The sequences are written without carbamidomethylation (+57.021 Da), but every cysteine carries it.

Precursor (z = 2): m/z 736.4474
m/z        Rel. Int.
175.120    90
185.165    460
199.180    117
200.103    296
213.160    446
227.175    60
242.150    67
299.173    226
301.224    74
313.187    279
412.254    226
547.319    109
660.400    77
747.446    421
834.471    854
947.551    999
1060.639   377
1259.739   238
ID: LVAQIISSLTASLR 80%; else LVAQIISSITASLR 15%
These differ only by I and L, which have the same mass.
Observed mass: 1470.880 Da
Peaks accounted for under the best match: 175.120 (y(1)), 547.319 (y(5)), 660.400 (y(6)), 747.446 (y(7)), 834.471 (y(8)), 947.551 (y(9)), 1060.639 (y(10)), 1259.739 (y(12)), 213.160 (b(2)), 412.254 (b(4)), 185.165 (a(2)), 199.180 (internal II-CO), 200.103 (internal AQ), 227.175 (internal II), 242.150 (internal QI), 299.173 (internal VAQ), 313.187 (internal AQI)

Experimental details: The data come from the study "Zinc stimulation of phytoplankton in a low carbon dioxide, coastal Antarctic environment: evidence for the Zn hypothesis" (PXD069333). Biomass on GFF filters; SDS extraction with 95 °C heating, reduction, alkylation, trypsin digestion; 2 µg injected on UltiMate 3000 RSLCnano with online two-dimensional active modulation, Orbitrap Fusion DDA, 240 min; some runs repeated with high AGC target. Protease used: trypsin. The mass spectrometer used for acquisition was Orbitrap Fusion.